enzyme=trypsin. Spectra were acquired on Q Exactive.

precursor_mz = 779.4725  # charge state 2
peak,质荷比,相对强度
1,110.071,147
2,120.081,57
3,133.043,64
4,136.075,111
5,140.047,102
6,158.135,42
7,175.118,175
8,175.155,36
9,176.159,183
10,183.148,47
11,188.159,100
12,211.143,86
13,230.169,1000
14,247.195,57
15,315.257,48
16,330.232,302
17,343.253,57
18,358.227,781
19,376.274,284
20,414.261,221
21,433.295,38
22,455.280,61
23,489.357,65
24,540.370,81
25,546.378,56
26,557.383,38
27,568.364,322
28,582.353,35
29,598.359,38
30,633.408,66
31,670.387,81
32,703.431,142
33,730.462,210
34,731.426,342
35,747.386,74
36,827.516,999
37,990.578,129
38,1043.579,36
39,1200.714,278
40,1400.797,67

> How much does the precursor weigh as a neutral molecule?
1556.930 Da, i.e. (m/z − 1.00728) × 2.

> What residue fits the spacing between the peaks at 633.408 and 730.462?
gap=97.054; residue=proline (P); residue mass=97.053

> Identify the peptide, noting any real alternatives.
[TMT6plex]-QPLYPPSGLK[TMT6plex]
P(correct): 99%

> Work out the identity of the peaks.
230.169 [cleaved tag] | 827.516 [y6] | 358.227 [b1] | 731.426 [b4] | 568.364 [b3] | 330.232 [a1] | 376.274 [y1] | 1200.714 [y9] | 414.261 [y6^2] | 730.462 [y5] | 703.431 [a4] | 990.578 [y7] | 136.075 [immonium Y] | 211.143 [internal PL] | 540.370 [a3] | 633.408 [y4] | 489.357 [y2] | 455.280 [b2] | 546.378 [y3] | 183.148 [internal PL-CO]